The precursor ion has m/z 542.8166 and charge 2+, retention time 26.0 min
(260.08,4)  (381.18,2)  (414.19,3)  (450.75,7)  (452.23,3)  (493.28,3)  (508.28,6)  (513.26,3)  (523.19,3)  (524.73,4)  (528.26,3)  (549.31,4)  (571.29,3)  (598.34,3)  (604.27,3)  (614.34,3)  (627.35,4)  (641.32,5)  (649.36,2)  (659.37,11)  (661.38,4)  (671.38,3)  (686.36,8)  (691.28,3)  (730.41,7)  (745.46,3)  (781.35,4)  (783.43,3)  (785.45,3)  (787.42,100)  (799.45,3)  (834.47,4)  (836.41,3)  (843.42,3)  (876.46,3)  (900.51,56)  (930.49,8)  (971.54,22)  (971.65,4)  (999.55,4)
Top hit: LALGADGLVQK (0.99)
Modified residues: none
Molecular formula: C48H85N13O15
Error: -9.4 ppm
Taxon: Periconia digitata
Stretches of unproven order: D6-K11
Ions assigned:
(260.08,4)(unassigned)  (381.18,2)(unassigned)  (414.19,3)(unassigned)  (450.75,7)(unassigned)  (452.23,3)(unassigned)  (493.28,3)(unassigned)  (508.28,6)(unassigned)  (513.26,3)(unassigned)  (523.19,3)(unassigned)  (524.73,4)(unassigned)  (528.26,3)(unassigned)  (549.31,4)(unassigned)  (571.29,3)(unassigned)  (598.34,3)(unassigned)  (604.27,3)(unassigned)  (614.34,3)(unassigned)  (627.35,4)(unassigned)  (641.32,5)(unassigned)  (649.36,2)(unassigned)  (659.37,11)(y6)  (661.38,4)(unassigned)  (671.38,3)(unassigned)  (686.36,8)(unassigned)  (691.28,3)(unassigned)  (730.41,7)(y7)  (745.46,3)(unassigned)  (781.35,4)(unassigned)  (783.43,3)(unassigned)  (785.45,3)(unassigned)  (787.42,100)(y8)  (799.45,3)(unassigned)  (834.47,4)(unassigned)  (836.41,3)(unassigned)  (843.42,3)(unassigned)  (876.46,3)(unassigned)  (900.51,56)(y9)  (930.49,8)(unassigned)  (971.54,22)(y10)  (971.65,4)(unassigned)  (999.55,4)(unassigned)

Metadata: The origin of the sample is Periconia digitata. The sample: strain: Y3 (CNCM I-4278); material: mycelium. Proteins were proteolysed with trypsin. Which instrument? timsTOF Pro.